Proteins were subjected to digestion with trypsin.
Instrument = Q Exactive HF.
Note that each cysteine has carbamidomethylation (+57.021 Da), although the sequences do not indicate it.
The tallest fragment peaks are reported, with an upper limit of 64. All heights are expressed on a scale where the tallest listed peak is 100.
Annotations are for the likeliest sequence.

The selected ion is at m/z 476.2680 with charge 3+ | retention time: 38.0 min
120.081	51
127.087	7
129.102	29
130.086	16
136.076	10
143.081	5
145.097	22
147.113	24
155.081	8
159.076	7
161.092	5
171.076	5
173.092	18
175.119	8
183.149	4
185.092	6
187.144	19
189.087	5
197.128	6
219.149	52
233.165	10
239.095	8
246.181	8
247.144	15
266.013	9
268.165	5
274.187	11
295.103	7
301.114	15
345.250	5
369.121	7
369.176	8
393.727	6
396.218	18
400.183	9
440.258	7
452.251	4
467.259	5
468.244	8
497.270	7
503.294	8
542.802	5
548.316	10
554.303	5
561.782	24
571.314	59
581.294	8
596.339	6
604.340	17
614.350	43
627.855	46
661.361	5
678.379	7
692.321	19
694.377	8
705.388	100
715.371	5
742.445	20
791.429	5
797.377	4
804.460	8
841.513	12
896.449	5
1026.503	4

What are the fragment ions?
[(147.113, "y(1)+"), (246.181, "y(2)+"), (345.250, "y(3)+"), (614.350, "y(6)+"), (742.445, "y(7)+"), (841.513, "y(8)+"), (542.802, "y(10)++"), (571.314, "y(11)++"), (627.855, "y(12)++"), (678.379, "y(13)++"), (173.092, "b(2)+"), (129.102, "y(1)-H2O+"), (130.086, "y(1)-NH3+"), (596.339, "y(6)-H2O+"), (155.081, "b(2)-H2O+"), (268.165, "b(3)-H2O+"), (145.097, "a(2)+"), (301.114, "int. GDQ"), (369.176, "int. PGDV"), (400.183, "int. GDQV"), (468.244, "int. PGDVV")]

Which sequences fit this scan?
ATIGDQVKPGDVVK
Conf.: high, 99%

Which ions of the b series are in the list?
b2.